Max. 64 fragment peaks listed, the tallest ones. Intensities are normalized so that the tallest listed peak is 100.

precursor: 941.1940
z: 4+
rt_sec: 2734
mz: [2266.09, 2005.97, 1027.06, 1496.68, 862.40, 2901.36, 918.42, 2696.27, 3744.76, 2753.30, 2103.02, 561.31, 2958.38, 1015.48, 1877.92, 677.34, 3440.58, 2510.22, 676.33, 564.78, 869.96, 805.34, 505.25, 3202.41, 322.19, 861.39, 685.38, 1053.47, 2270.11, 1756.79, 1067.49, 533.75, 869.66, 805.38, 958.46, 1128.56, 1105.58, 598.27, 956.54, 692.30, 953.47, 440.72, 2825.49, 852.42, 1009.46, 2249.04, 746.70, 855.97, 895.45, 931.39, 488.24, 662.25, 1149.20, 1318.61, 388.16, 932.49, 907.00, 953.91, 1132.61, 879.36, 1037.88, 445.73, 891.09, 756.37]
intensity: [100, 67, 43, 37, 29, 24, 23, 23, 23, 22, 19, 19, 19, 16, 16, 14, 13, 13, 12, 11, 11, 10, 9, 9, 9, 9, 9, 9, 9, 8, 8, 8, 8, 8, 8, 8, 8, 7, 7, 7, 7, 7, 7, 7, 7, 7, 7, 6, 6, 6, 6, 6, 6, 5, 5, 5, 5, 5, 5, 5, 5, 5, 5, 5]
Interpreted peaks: 322.19 [y(2)]; 388.16 [b(3)-H2O]; 505.25 [y(9)++]; 533.75 [y(10)++]; 561.31 [y(5)]; 564.78 [b(10)++]; 598.27 [y(11)++]; 676.33 [y(6)]; 805.34 [b(7)]; 805.38 [y(7)]; 862.40 [y(8)]; 918.42 [b(8)]; 1009.46 [y(9)]; 1015.48 [b(9)]; 1128.56 [b(10)]; 1496.68 [y(14)]; 1756.79 [y(16)]; 1877.92 [b(17)]; 2005.97 [b(18)]; 2103.02 [b(19)]; 2249.04 [b(20)-NH3]; 2266.09 [b(20)]; 2510.22 [b(22)]; 2696.27 [b(24)]; 2753.30 [b(25)]; 3440.58 [b(32)]
Possible peptides:
  HMHVQGDLPIPGVEHVMQPYPFGEGFGEDPAAFR [99%]
Chemical formula: C171H245N45O48S2 | Calculated monoisotopic mass: 3760.7555 Da | Precursor error: -2.3 ppm | Share of listed intensity explained: 60% | Cleavages seen: 17 of 33 | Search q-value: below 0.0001 | Protein match: Acetyl ornithine aminotransferase (CCNA_03233, A0A0H3CBV1) | Order not fixed by the main ion series: H1-D7, P11-M17, P21-F22, P30-A32, F33-R34

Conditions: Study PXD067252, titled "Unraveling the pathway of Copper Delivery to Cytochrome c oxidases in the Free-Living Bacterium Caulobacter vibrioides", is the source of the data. In terms of species, the sample is from Caulobacter vibrioides NA1000. Experimental condition: strain: NA1000; material: whole cells. The peptides result from digestion with trypsin. Analysis was carried out on timsTOF Pro.